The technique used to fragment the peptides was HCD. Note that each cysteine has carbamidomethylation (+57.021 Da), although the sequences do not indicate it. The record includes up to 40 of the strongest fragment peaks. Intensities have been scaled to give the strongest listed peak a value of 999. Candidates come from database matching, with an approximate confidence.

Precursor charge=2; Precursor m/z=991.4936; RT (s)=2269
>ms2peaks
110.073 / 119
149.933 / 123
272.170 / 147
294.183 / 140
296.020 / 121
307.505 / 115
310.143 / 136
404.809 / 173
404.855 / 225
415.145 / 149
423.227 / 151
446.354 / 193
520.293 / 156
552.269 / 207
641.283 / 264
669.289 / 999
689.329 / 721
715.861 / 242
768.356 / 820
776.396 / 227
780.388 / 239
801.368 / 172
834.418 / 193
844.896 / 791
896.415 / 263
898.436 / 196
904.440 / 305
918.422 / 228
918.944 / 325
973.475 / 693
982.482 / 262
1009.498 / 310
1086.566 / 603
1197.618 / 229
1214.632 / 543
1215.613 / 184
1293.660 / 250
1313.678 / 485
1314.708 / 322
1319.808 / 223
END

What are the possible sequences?
- SVEDTHVQIGQVHEEFK: firm, 99%

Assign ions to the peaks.
294.183 [y2]; 423.227 [y3]; 552.269 [y4]; 689.329 [y5]; 973.475 [y8]; 1086.566 [y9]; 1214.632 [y10]; 1313.678 [y11]; 776.396 [y13 2+]; 898.436 [y15 2+]; 669.289 [b6]; 768.356 [b7]; 896.415 [b8]; 1009.498 [b9]; 1293.660 [b12]; 715.861 [b13 2+]; 780.388 [b14 2+]; 844.896 [b15 2+]; 918.422 [b16 2+]; 982.482 [precursor-H2O 2+]; 110.073 [immonium H]

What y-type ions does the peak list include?
y2, y3, y4, y5, y8, y9, y10, y11, y13 and y15.